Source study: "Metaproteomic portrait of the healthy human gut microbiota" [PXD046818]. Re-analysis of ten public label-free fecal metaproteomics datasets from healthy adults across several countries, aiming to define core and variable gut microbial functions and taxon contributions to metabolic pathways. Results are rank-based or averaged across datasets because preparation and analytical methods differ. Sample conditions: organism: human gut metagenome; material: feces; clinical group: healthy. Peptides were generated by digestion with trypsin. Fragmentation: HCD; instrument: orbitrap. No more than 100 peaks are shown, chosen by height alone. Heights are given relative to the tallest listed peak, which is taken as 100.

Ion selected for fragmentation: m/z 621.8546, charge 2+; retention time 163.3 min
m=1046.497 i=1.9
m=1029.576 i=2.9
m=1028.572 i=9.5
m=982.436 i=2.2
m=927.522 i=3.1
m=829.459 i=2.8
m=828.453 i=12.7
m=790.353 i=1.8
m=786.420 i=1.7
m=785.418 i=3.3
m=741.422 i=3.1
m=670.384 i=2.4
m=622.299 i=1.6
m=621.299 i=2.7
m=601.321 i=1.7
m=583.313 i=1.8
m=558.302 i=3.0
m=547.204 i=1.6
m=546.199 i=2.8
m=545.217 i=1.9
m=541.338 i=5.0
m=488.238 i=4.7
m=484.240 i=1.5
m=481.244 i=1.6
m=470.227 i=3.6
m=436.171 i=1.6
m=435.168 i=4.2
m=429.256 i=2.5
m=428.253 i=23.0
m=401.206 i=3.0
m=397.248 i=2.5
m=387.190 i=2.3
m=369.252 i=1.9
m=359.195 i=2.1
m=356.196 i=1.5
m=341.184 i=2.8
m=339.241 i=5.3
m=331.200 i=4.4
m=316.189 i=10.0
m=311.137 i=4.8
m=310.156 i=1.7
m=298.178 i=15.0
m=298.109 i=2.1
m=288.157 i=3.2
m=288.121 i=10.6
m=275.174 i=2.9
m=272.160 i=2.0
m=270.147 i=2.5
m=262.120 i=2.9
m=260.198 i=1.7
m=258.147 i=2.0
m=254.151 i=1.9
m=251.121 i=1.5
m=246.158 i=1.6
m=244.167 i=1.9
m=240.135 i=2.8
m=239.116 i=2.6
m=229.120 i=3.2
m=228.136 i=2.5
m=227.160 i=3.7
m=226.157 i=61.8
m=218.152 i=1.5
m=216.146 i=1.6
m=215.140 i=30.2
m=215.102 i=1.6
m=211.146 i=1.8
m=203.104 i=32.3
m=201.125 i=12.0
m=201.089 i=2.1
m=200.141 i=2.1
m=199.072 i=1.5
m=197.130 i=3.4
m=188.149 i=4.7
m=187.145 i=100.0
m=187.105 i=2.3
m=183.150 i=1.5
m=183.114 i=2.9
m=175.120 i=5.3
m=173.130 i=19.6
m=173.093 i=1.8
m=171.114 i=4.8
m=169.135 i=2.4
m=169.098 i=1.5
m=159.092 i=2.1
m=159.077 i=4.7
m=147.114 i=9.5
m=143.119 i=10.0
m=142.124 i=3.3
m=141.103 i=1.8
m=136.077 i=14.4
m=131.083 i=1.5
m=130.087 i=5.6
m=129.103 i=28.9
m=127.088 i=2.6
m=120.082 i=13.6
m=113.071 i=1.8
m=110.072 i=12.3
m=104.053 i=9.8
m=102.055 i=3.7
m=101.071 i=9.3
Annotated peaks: imm E 102.055 | int. SA-CO 131.083 | int. SA 159.077 | int. AE-CO 173.093 | int. TV-CO 173.130 | int. TV-H2O 183.114 | int. LP-CO 183.150 | a2 187.145 | a2 isotope 188.149 | b2-H2O 197.130 | int. AE 201.089 | int. TV 201.125 | y2 203.104 | int. LP 211.146 | b2 215.140 | b2 isotope 216.146 | int. PK 226.157 | int. PK isotope 227.160 | int. VSA-H2O 240.135 | int. VSA 258.147 | int. TVS-H2O 270.147 | int. SAE 288.121 | int. TVS 288.157 | b3-H2O 298.178 | b3 316.189 | y3 331.200 | int. LPK 339.241 | int. TVSA 359.195 | int. VSAE 387.190 | b4-H2O 397.248 | int. SAEL 401.206 | y4 428.253 | y4 isotope 429.256 | y5 541.338 | y6 670.384 | y7 741.422 | y8 828.453 | y8 isotope 829.459 | y9 927.522 | y10 1028.572 | y10 isotope 1029.576
Best hit: TITVSAELPKPS
Assignment confidence: near certain
Modifications: none; Calculated mass: 1241.6867 Da; Cleavages seen: 9 of 11; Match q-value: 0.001